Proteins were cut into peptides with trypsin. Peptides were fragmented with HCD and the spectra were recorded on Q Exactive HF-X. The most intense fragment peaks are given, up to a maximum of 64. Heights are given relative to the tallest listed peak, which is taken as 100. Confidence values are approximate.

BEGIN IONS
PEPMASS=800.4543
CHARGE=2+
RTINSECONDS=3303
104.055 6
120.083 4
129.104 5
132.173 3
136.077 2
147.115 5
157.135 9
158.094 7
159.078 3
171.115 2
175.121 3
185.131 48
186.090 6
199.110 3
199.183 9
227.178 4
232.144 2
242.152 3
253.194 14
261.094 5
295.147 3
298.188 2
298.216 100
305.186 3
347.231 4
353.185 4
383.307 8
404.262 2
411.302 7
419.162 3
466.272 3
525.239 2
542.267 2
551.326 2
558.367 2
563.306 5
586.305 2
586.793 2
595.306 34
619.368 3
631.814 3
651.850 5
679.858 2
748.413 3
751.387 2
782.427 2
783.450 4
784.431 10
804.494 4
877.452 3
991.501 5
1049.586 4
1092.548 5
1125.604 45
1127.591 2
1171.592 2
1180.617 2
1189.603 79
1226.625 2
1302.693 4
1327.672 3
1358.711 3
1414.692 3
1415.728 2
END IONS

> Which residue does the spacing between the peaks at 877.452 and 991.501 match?
The peaks are 114.049 apart, matching asparagine (N) with residue mass 114.043.

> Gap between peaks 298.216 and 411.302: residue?
The two peaks differ by 113.086; this matches leucine or isoleucine (L/I), residue mass 113.084.

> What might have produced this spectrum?
ALLIPTNEELM[+15.9949]IAR
Conf.: 99%

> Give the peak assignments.
104.055 -> immonium M, 157.135 -> a2, 158.094 -> y1-NH3, 171.115 -> internal PT-CO, 175.121 -> y1, 185.131 -> b2, 199.110 -> internal PT, 199.183 -> internal LL-CO, 227.178 -> internal LL, 298.216 -> b3, 383.307 -> a4, 411.302 -> b4, 563.306 -> y10-CH4SO++, 586.305 -> y10-H2O++, 586.793 -> y10-NH3++, 595.306 -> y10++, 619.368 -> y5, 651.850 -> y11++, 748.413 -> y6, 877.452 -> y7, 991.501 -> y8, 1092.548 -> y9, 1125.604 -> y10-CH4SO, 1171.592 -> y10-H2O, 1189.603 -> y10, 1302.693 -> y11
Looks chimeric with: NASTDDANFLFVGTK/2 at m/z 800.40, with 147.115 -> y1, 186.090 -> b2, 305.186 -> y3, 551.326 -> y5, 1226.625 -> y11, 1327.672 -> y12